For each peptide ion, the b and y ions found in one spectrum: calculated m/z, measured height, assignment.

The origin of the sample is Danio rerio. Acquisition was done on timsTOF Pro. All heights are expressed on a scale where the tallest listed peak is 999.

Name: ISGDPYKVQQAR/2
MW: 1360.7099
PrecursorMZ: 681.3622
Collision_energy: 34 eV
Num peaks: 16
201.123 100 b2
246.156 730 y2
373.172 645 b4
374.215 377 y3
502.273 738 y4
601.342 999 y5
633.288 192 b6
729.437 515 y6
761.383 469 b7
860.451 69 b8
892.500 315 y7
988.510 69 b9
989.553 346 y8
1116.568 77 b10
1161.601 69 y10
1248.633 238 y11

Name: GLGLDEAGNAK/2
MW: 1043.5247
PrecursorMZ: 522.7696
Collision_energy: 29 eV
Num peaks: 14
218.150 85 y2
228.134 169 b3
332.193 131 y3
341.218 95 b4
389.214 516 y4
460.251 999 y5
585.288 35 b6
589.294 325 y6
656.325 117 b7
704.321 787 y7
817.405 187 y8
827.389 92 b9
874.427 844 y9
987.511 117 y10

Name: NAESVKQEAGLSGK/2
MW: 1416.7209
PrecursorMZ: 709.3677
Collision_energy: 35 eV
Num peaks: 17
291.166 999 y3
315.130 649 b3
402.162 450 b4
404.250 749 y4
461.272 762 y5
501.230 512 b5
532.309 824 y6
661.352 400 y7
757.384 275 b7
789.410 649 y8
886.427 225 b8
917.505 575 y9
957.464 125 b9
1014.485 612 b10
1016.573 137 y10
1103.605 162 y11
1127.569 500 b11